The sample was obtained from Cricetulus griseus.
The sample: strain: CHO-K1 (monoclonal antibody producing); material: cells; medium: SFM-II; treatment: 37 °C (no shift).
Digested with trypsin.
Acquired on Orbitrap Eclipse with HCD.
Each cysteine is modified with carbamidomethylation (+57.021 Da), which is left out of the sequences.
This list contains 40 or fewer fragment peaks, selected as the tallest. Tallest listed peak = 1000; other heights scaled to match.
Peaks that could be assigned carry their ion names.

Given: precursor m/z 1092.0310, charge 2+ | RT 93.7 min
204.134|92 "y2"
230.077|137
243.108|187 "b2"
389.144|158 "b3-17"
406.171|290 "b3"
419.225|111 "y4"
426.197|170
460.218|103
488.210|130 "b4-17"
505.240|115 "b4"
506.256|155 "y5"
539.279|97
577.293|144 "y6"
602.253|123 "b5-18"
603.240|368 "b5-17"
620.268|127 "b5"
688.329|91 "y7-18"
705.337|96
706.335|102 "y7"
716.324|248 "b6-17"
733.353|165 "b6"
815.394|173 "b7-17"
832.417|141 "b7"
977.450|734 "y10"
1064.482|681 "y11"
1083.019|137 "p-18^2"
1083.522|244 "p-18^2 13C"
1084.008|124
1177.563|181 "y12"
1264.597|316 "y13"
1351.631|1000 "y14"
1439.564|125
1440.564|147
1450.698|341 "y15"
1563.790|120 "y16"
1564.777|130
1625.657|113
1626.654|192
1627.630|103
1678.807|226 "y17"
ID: QNYVDLVSSLSPSSEASSQGK (confidence 90%)
Molecular formula: C91H147N25O37; Precursor error: +3.9 ppm; Matched intensity: 82%; Backbone bonds with an ion: 15 of 20; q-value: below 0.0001; Neutral mass: 2182.047 Da; Residues the ladder does not order: Q1-N2, P12-S14, S18-Q19, G20-K21